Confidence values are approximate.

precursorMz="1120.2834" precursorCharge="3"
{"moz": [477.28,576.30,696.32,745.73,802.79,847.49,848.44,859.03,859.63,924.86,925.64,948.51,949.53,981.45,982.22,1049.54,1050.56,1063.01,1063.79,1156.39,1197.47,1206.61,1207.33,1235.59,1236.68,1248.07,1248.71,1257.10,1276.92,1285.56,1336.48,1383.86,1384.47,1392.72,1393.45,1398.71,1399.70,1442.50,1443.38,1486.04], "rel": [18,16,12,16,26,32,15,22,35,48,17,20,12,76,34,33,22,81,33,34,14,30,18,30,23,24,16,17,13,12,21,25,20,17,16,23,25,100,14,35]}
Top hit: (tmt)-K(tmt)FSLDDLLVNIMIYWTTGTIVSSQR (99%)
Modified residues: a TMT 6/10/11-plex tag on the N-terminus and a TMT 6/10/11-plex tag on K1
Chemical formula: C148[13C]8H250N34[15N]2O43S
Protein's organism: Rattus norvegicus
Residues the ladder does not order: K1-V9, T19-I20, S22-R25
Peak assignments:
477.28 y4+
576.30 y5+
745.73 b9++
802.79 b10++
847.49 y8+
848.44 y8+ isotope
859.03 b11++
924.86 b12++
948.51 y9+
949.53 y9+ isotope
981.45 b13++
1049.54 y10+
1050.56 y10+ isotope
1063.01 b14++
1206.61 b16++
1235.59 y11+
1236.68 y11+ isotope
1257.10 b17++
1285.56 b18++
1392.72 b20++
1398.71 y12+
1399.70 y12+ isotope

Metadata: Source organism: Rattus norvegicus. Recorded for this sample: strain: Han Wistar (RjHan:WI); time: 12 weeks on diet; diet: CDAA and CSAA animals mixed in one TMT plex. Digestion of the proteins employed trypsin. Precursors were fragmented using CID; instrument: Orbitrap Fusion Lumos. Fragment tolerance: 0.5 m/z.